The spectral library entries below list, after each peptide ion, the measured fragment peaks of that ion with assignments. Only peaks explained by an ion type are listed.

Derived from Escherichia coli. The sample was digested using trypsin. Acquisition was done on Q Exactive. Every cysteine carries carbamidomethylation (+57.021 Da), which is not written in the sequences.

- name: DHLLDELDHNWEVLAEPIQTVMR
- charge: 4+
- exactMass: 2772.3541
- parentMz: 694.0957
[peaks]
  (101.071,81) Imm-Q
  (102.055,258) Imm-E
  (110.072,240) Imm-H
  (157.134,106) internal-LA-CO
  (158.092,66) y1-NH3+
  (175.119,424) y1+
  (183.149,607) internal-PI-CO
  (185.128,152) internal-LA
  (201.087,241) internal-AE
  (211.144,114) internal-PI
  (213.160,65) internal-VL
  (225.098,154) a2+
  (235.083,122) b2-H2O+
  (251.150,72) internal-HL
  (253.093,967) b2+
  (289.133,123) y2-NH3+
  (306.159,87) y2+
  (308.666,122) y5-H2O++
  (339.203,114) internal-PIQ
  (348.168,68) b3-H2O+
  (366.177,449) b3+
  (405.228,137) y3+
  (422.739,627) y7++
  (479.261,71) b4+
  (506.276,393) y4+
  (544.754,96) b9++
  (567.234,68) internal-HNWE
  (594.289,58) b5+
  (601.775,190) b10++
  (616.323,199) y5-H2O+
  (617.308,151) y5-NH3+
  (634.334,938) y5+
  (685.809,83) b11-H2O++
  (723.329,82) b6+
  (747.417,239) y6+
  (750.332,75) b12-H2O++
  (759.337,742) b12++
  (808.871,703) b13++
  (844.471,1000) y7+
  (865.413,142) b14++
  (900.931,137) b15++
  (901.431,177) b15++ 13C
  (951.446,94) b8+
  (965.452,90) b16++
  (973.514,86) y8+
  (1044.548,100) y9+
  (1202.543,77) b10+
P(correct): 99%

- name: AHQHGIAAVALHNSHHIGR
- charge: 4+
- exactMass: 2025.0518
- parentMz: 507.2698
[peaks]
  (175.119,252) y1+
  (209.103,524) b2+
  (232.140,397) y2+
  (237.614,230) b4++
  (241.645,267) y4++
  (242.150,302) internal-GIA
  (266.124,560) b5++
  (319.830,143) y8+++
  (322.667,423) b6++
  (337.162,204) b3+
  (345.224,327) y3+
  (358.185,919) b7++
  (381.203,149) y10+++
  (393.704,646) b8++
  (410.712,199) y7++
  (414.227,171) y11+++
  (443.238,177) b9++
  (474.220,155) b4+
  (479.241,1000) y8++
  (482.283,540) y4+
  (531.243,379) b5+
  (535.783,437) y9++
  (571.302,964) y10++
  (619.344,200) y5+
  (620.837,530) y11++
  (644.327,205) b6+
  (656.356,468) y12++
  (691.874,585) y13++
  (692.375,667) y13++ 13C
  (706.375,413) y6+
  (715.364,214) b7+
  (786.402,396) b8+
  (820.418,698) y7+
  (957.473,360) y8+
  (1141.596,139) y10+
P(correct): 99%

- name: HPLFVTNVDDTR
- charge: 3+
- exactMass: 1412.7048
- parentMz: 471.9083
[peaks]
  (110.072,670) Imm-H
  (120.081,294) Imm-F
  (158.092,143) y1-NH3+
  (175.119,273) y1+
  (183.150,91) internal-PL-CO
  (211.144,135) internal-PL
  (235.119,188) b2+
  (276.167,1000) y2+
  (330.192,291) b3-H2O+
  (358.212,159) internal-PLF
  (391.194,209) y3+
  (467.277,107) a4+
  (495.272,266) b4+
  (506.221,328) y4+
  (594.339,260) b5+
  (719.331,126) y6+
P(correct): 99%

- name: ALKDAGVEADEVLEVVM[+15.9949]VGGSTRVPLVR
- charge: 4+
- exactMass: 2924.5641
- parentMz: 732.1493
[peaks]
  (157.133,80) a2+
  (175.119,281) y1+
  (187.071,71) internal-DA
  (215.139,121) internal-LE-CO
  (217.082,64) internal-DE-CO
  (229.118,132) internal-VE
  (243.134,142) internal-LE
  (245.077,184) internal-DE
  (342.203,67) internal-EVL
  (484.324,74) y4+
  (492.801,121) y9++
  (521.312,330) y10++
  (550.265,77) b11++
  (570.846,213) y11++
  (612.365,201) y12-CH4SO++
  (644.364,318) y12++
  (655.377,223) b7+
  (661.899,601) y13-CH4SO++
  (693.898,542) y13++
  (711.433,365) y14-CH4SO++
  (743.431,399) y14++
  (743.935,484) y14++ 13C
  (775.955,596) y15-CH4SO++
  (776.456,622) y15-CH4SO++ 13C
  (784.422,105) b8+
  (807.954,924) y15++
  (808.454,1000) y15++ 13C
  (832.497,812) y16-CH4SO++
  (855.990,106) y16-NH3++
  (864.495,918) y16++
  (882.029,177) y17-CH4SO++
  (905.024,102) y17-H2O++
  (914.030,241) y17++
  (970.484,217) b10+
  (978.550,95) y18++
  (1099.524,233) b11+
  (1100.526,255) b11+ 13C
  (1180.588,101) b12-H2O+
  (1198.591,155) b12+
P(correct): 99%